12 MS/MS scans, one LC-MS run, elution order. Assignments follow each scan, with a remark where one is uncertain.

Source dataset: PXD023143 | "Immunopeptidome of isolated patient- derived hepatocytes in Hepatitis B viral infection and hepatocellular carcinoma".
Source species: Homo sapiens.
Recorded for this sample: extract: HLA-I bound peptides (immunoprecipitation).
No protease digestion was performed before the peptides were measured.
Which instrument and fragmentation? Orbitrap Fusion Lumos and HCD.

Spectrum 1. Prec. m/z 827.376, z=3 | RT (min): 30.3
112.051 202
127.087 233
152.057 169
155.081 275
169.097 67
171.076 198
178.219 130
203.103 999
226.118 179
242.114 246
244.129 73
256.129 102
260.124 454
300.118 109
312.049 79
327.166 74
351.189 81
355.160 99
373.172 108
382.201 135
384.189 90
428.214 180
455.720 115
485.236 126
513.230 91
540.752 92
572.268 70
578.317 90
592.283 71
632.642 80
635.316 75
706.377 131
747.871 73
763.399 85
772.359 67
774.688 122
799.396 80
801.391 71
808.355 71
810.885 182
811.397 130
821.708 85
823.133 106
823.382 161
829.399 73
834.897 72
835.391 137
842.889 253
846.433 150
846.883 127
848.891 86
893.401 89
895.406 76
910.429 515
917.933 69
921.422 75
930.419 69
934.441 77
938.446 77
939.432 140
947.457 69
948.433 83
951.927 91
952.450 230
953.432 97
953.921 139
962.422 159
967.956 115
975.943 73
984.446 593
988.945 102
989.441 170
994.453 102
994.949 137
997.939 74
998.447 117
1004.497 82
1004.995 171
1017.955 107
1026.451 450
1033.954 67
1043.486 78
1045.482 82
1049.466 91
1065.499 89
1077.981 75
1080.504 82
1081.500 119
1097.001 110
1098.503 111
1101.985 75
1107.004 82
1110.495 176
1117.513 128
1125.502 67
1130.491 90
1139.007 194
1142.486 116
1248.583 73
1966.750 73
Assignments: none
Proposed peptide: unidentified

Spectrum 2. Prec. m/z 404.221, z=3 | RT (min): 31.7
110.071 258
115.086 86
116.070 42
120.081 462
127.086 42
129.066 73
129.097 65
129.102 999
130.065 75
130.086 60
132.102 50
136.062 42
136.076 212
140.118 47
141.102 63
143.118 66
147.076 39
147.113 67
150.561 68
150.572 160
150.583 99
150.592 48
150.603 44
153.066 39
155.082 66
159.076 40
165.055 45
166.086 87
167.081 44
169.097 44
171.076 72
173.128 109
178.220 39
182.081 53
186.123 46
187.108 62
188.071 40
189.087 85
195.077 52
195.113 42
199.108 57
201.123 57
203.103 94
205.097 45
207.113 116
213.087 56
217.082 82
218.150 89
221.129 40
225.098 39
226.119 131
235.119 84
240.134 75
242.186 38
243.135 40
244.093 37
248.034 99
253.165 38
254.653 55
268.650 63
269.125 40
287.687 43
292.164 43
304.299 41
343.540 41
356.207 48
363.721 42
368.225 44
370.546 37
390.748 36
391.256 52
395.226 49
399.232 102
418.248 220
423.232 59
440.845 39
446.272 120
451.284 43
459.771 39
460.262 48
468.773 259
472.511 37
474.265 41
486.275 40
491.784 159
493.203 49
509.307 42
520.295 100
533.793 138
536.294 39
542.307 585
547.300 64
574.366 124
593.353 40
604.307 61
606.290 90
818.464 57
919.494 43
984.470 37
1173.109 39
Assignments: none
Proposed peptide: no peptide assigned

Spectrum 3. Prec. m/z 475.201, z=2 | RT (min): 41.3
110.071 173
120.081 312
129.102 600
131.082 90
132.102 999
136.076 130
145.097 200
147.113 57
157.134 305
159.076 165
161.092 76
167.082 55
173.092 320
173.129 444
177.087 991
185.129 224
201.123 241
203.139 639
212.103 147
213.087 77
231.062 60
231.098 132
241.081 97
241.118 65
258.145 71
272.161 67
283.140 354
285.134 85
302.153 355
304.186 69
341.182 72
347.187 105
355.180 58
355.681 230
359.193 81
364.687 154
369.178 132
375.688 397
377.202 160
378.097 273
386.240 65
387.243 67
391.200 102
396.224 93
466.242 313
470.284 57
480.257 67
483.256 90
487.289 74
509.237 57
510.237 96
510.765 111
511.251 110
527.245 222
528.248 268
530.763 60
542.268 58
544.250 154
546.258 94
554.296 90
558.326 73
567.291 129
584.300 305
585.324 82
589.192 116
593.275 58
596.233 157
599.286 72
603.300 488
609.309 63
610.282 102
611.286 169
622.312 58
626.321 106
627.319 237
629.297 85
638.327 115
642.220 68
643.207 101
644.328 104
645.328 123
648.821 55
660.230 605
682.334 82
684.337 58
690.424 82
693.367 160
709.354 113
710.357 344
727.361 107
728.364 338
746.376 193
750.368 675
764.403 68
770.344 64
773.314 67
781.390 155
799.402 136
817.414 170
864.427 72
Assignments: y2 +SA (177.087), b2 +DD (231.062), b3 +M[Oxidation] (378.097), b5 +PN (589.192), b6 +A (660.230), b7 +L (773.314), y2-18 (159.076), y3-18 (272.161), y6-18 (554.296), b6-64 (596.233), b6-18 (642.220), b6-17 (643.207)
Proposed peptide: DDM[Oxidation]PNALSA
Assignment confidence: 90%
Monoisotopic mass: 948.3859 Da; Cleavages seen: 5 of 8
Likely co-fragmented peptide: EEFRPEASARAY, charge 3, m/z 475.90; its peaks: y4 (480.257), y5 (567.291), y6 (638.327), y8 (864.427)

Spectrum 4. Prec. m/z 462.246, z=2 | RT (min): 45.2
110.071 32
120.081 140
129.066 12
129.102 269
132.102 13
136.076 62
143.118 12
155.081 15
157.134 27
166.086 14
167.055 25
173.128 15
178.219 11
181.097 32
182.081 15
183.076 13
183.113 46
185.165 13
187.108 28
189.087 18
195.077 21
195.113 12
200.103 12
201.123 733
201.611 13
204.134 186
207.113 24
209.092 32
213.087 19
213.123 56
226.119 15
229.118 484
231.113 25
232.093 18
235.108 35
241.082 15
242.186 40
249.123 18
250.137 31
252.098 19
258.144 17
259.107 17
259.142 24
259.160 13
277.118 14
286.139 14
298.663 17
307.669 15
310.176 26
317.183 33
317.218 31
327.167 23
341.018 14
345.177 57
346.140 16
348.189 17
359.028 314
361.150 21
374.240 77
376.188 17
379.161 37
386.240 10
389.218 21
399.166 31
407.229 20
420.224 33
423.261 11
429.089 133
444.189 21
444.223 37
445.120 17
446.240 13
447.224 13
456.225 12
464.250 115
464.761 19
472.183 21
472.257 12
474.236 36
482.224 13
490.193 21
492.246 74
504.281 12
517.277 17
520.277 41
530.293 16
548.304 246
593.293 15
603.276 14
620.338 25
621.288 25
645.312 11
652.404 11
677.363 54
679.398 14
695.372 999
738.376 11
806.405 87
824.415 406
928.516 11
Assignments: y2 +KG (204.134), y3 +L (317.218), y4 +G (374.240), y6 +SS (548.304), y7 +F (695.372), y7(2+) (348.189), y8 +E (824.415), b2 +VE (229.118), b3 +F (376.188), y2-17 (187.108), y6-18 (530.293), y7-18 (677.363), y8-18 (806.405), a2 (201.123), int FS-28 (207.113), int SSG (232.093), int FS (235.108), int LK (242.186), int EF-28 (249.123), int SGL (258.144), int EF-18 (259.107), int EF (277.118), int SSGL (345.177), int FSSG (379.161), int SGLK (386.240), imm. F (120.081)
Proposed peptide: VEFSSGLKG
Assignment confidence: 95%
Monoisotopic mass: 922.4760 Da; Cleavages seen: 6 of 8

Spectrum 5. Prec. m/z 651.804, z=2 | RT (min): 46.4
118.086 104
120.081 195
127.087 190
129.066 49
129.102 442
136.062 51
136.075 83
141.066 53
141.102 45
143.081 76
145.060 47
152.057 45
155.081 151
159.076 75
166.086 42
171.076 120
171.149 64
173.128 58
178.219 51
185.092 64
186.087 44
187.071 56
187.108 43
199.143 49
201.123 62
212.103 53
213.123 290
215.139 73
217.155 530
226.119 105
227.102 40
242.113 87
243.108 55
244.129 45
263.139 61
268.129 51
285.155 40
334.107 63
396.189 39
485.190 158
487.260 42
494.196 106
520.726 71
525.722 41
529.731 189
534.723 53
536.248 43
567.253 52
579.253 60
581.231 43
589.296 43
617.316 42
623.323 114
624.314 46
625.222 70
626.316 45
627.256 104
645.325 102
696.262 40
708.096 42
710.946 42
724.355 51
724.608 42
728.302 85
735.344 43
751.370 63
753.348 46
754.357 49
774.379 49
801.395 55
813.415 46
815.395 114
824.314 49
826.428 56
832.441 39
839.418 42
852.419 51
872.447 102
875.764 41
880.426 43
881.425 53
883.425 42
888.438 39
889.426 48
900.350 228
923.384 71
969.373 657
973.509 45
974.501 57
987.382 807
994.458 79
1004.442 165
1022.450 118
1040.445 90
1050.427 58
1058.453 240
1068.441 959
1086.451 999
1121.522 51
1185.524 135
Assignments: y1 +V (118.086), y2 +V (217.155), y8 (813.415), b2 +DA (187.071), b3 +M[Oxidation] (334.107), b6 +GVH (627.256), b7 +T (728.302), b9 +GD (900.350), b10 +S (987.382), b10(2+) (494.196), b11 +V (1086.451), b12 +V (1185.524), y2-18 (199.143), b10-64 (923.384), b10-18 (969.373), b10-18(2+) (485.190), b11-64 (1022.450), b11-18 (1068.441), b11-18(2+) (534.723), b12-64 (1121.522), a2 (159.076), a11 (1058.453), int SV (187.108)
Proposed peptide: DAM[Oxidation]GVHTGDSVVV
Assignment confidence: 99%
Monoisotopic mass: 1301.5922 Da; Cleavages seen: 9 of 12

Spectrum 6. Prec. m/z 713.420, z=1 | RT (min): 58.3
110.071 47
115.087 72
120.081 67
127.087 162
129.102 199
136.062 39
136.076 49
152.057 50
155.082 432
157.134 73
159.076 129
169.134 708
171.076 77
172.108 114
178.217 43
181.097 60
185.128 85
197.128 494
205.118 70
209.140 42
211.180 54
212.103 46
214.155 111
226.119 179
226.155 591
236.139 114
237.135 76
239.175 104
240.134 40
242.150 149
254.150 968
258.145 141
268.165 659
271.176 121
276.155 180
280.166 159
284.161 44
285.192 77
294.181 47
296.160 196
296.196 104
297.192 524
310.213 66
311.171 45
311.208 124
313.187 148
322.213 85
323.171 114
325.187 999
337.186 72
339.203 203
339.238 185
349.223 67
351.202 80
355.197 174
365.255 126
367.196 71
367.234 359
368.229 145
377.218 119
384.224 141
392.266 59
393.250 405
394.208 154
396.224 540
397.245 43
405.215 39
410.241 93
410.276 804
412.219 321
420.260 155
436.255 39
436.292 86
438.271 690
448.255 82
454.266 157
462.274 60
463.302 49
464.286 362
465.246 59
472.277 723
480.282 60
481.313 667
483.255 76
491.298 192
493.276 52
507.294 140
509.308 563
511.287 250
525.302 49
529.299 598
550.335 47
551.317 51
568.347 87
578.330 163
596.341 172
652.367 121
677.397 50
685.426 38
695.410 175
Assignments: y2 +SV (205.118), y3 +A (276.155), y5 +PV (472.277), y6 +G (529.299), b2 +AL (185.128), b3 +G (242.150), b4 +P (339.203), b5 +V (438.271), b6 +A (509.308), b7 +S (596.341), y3-18 (258.145), y5-18 (454.266), y6-18 (511.287), b5-18 (420.260), b6-18 (491.298), b7-18 (578.330), a2 (157.134), a3 (214.155), a4 (311.208), a5 (410.276), a6 (481.313), a7 (568.347), prec-18 (695.410), int GPV (254.150), int LGP (268.165), int GPVA (325.187), int PVAS (355.197), int LGPV (367.234)
Proposed peptide: ALGPVASV
Assignment confidence: 90%
Monoisotopic mass: 712.4119 Da; Cleavages seen: 6 of 7

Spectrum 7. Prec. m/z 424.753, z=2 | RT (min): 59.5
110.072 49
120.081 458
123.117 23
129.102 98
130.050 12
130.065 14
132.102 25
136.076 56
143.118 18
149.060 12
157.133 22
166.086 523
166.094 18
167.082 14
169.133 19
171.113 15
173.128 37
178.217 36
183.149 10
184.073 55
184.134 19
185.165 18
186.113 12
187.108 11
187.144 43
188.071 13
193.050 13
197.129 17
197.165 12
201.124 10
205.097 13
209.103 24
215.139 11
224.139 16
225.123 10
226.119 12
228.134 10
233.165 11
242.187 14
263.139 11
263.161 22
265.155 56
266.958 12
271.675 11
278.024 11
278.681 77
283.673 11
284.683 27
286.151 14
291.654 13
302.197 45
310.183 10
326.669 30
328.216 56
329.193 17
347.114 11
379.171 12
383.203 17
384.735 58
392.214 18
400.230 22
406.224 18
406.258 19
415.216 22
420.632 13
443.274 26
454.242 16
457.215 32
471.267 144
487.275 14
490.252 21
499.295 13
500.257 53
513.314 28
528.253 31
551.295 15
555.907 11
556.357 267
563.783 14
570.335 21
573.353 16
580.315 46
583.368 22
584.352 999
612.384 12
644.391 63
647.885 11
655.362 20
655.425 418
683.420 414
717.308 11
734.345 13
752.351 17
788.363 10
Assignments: y1 +F (166.086), y2 +V (265.155), b3 +ATR (329.193), b4 +A (400.230), b5 +A (471.267), b6 +L (584.352), b7 +V (683.420), b4-17 (383.203), b5-17 (454.242), b6-18(2+) (283.673), a5 (443.274), a6 (556.357), a7 (655.425), imm. F (120.081)
Proposed peptide: ATRAALVF
Assignment confidence: 90%
Monoisotopic mass: 847.4916 Da; Cleavages seen: 5 of 7

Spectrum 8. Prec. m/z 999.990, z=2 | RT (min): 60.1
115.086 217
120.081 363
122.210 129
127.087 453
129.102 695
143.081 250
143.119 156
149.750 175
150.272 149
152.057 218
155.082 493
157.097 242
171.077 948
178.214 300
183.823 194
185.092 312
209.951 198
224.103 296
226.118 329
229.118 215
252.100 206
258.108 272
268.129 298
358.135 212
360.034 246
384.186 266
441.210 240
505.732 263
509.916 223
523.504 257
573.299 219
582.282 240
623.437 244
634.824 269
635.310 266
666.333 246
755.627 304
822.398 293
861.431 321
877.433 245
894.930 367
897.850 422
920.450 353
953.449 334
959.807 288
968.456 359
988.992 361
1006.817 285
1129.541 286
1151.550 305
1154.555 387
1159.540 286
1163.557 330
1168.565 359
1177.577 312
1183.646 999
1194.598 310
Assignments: none
Proposed peptide: no confident match

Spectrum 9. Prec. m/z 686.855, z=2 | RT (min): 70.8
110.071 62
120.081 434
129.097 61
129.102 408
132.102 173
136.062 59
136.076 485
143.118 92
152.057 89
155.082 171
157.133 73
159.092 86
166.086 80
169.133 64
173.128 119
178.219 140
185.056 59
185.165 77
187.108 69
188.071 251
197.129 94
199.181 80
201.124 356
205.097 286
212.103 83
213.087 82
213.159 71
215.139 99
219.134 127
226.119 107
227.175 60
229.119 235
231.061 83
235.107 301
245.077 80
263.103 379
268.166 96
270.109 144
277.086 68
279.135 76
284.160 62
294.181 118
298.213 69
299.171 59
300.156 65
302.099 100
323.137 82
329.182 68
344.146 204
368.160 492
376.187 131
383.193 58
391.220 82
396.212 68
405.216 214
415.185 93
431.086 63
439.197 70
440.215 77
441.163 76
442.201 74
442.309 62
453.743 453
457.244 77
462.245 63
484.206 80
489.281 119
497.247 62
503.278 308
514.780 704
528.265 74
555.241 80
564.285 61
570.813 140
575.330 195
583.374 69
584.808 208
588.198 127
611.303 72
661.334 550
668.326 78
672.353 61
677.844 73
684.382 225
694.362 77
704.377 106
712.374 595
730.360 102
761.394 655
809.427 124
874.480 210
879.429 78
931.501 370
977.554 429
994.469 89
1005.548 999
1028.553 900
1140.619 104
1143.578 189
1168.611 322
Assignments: y1 +W (205.097), y2 +Y (368.160), y4 +PV (564.285), y5 +P (661.334), b2 +GP (155.082), b3 +G (212.103), b8 (712.374), b9 +P (809.427), b9(2+) (405.216), b10(2+) +P (453.743), b11 +V (1005.548), b11(2+) (503.278), b12 +Y (1168.611), b12(2+) (584.808), b8-18 (694.362), b9-18(2+) (396.212), a8 (684.382), a11 (977.554), a12 (1140.619), prec-18(2+) (677.844), int PPV (294.181), int PPVY (457.244), imm. Y (136.076), imm. W (159.092)
Proposed peptide: GPGRGSSLPPVYW
Assignment confidence: 98%
Monoisotopic mass: 1371.6935 Da; Cleavages seen: 7 of 12

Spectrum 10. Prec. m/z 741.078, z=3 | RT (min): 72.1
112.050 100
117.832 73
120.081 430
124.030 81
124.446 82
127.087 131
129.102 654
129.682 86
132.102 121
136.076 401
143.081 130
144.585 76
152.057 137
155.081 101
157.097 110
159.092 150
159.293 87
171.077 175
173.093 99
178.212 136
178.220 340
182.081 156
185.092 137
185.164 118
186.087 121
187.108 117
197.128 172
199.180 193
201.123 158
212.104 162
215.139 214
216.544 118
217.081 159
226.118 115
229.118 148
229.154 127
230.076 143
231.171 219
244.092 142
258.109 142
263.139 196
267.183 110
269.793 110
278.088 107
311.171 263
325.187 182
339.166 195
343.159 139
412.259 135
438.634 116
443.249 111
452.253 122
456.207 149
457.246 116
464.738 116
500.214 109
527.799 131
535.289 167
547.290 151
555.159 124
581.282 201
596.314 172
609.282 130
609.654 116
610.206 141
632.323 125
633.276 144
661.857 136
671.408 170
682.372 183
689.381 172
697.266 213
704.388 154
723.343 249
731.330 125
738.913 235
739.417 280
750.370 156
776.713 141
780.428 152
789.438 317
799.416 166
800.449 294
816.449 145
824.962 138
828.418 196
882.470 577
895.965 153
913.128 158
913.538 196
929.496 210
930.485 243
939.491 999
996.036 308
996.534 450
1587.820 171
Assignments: y1 +L (132.102), y2 +V (231.171), b7 (689.381), b12(2+) (682.372), b13(2+) +L (738.913), b14(2+) +T (789.438), b15(2+) +A (824.962), b16(2+) +D (882.470), b17(2+) +N (939.491), b18(2+) +L (996.036), b4-18 (412.259), b9-18(2+) (457.246), b10-18(2+) (535.289), b14-18(2+) (780.428), b15-17(2+) (816.449), b17-18(2+) (930.485), int DNL (343.159), imm. Y (136.076), b13(2+) 13C (739.417), b18(2+) 13C (996.534)
Proposed peptide: SKTIATSQNRIYLTADNLVL
Assignment confidence: 98%
Monoisotopic mass: 2220.2114 Da; Cleavages seen: 9 of 19

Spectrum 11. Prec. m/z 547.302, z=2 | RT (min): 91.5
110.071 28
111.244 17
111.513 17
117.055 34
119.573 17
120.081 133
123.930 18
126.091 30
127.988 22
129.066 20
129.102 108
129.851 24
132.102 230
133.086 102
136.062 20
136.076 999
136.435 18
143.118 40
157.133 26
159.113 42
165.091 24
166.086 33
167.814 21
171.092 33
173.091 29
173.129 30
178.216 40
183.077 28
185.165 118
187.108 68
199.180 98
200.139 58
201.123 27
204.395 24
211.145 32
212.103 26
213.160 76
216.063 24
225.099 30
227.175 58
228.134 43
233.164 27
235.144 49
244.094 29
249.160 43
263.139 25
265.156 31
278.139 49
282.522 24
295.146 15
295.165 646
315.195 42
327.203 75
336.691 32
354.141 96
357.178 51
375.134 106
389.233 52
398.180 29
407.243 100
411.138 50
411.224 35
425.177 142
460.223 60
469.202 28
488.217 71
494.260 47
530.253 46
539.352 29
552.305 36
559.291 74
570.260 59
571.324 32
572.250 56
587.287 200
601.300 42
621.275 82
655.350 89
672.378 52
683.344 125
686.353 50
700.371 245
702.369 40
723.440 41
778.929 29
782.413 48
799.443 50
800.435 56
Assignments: none
Proposed peptide: no peptide assigned

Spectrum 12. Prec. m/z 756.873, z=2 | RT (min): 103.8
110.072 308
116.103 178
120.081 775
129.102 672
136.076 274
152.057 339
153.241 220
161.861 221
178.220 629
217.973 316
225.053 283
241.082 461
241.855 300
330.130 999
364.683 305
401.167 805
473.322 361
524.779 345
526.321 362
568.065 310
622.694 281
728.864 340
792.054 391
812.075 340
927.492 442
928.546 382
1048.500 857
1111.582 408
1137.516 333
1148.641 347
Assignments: none
Proposed peptide: unknown